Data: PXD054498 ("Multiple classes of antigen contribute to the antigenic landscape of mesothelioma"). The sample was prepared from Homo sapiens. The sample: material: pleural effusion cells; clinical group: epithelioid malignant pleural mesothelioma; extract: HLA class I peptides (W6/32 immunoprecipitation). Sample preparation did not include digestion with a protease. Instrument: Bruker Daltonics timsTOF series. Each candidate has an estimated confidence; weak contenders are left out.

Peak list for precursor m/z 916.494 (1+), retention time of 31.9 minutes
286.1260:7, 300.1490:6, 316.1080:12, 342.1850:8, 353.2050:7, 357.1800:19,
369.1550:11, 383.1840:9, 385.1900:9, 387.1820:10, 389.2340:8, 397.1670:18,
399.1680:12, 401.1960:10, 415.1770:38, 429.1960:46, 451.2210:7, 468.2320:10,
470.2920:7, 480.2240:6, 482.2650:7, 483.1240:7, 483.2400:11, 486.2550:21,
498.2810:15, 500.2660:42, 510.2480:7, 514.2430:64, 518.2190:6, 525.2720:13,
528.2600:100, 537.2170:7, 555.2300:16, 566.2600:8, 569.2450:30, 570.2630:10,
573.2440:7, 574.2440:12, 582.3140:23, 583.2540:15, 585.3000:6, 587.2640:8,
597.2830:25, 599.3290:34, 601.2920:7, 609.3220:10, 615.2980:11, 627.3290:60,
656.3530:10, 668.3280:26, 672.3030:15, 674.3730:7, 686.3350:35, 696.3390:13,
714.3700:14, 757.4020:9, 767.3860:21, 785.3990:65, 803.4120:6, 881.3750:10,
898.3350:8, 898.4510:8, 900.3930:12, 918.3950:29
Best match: ELGDISAVL
Match confidence: 45%
Lower-ranked matches: IEGEVVSAL (40%)
More than one peptide fits the precursor and some of the fragments.
Observed mass: 915.487 Da
Marked peaks for the first candidate: 300.15 b3, 387.18 a4, 389.23 y4, 397.17 b4-H2O, 415.18 b4, 500.27 a5, 510.25 b5-H2O, 528.26 b5, 597.28 b6-H2O, 599.33 y6-H2O, 615.30 b6, 656.35 y7-H2O, 668.33 b7-H2O, 674.37 y7, 686.34 b7, 757.40 a8, 767.39 b8-H2O, 785.40 b8, 898.45 precursor-H2O